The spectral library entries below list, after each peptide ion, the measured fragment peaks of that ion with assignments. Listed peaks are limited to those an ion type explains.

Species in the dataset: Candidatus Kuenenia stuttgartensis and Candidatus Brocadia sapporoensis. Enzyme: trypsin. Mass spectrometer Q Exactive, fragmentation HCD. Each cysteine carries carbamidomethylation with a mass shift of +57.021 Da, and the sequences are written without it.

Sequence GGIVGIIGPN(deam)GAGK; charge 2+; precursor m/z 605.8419
129.102 64 y1-18
130.086 17 y1-17
147.112 23 y1
187.107 100 y2-17
200.139 18 a3
204.134 20 y2
228.134 68 b3
257.160 19 y3-18
270.180 10 int(GIV)
275.171 12 y3
299.207 12 a4
327.202 15 b4
332.192 59 y4
341.145 11 int(PN(deam)GA)
356.228 41 a5
384.223 21 b5
398.166 13 int(PN(deam)GAG)
447.219 37 y5
544.271 59 y6
601.293 66 y7
714.376 45 y8
884.480 28 y10
Assignment confidence: 0.99